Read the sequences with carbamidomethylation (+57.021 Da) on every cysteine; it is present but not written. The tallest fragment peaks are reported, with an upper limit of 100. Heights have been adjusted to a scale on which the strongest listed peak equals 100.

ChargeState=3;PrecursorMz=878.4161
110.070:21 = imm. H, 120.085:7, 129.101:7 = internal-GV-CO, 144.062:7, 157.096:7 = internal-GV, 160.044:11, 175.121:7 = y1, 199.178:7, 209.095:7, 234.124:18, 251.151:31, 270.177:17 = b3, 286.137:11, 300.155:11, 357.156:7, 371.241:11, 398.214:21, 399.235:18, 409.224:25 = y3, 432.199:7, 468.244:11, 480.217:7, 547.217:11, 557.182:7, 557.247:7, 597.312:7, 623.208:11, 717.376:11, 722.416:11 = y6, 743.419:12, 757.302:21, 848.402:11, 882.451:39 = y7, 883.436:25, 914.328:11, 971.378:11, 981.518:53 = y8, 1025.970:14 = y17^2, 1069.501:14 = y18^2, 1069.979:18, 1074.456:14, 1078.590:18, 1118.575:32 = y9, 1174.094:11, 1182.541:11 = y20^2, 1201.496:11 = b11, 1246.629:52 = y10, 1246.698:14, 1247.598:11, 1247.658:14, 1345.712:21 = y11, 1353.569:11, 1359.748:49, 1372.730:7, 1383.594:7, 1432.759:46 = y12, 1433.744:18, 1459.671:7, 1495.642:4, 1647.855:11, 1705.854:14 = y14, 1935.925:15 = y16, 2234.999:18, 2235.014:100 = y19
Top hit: LGVEPSDDDCISVQHVCTIVSFR - 0.99
Modifications: only the fixed ones | Precursor mass error: +0.1 ppm | Matched intensity: 48% | Bonds covered: 15 of 22

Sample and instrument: Biological source: Sus scrofa domesticus. The sample: material: spermatozoa. Proteins were subjected to digestion with trypsin. MS used: TripleTOF 5600.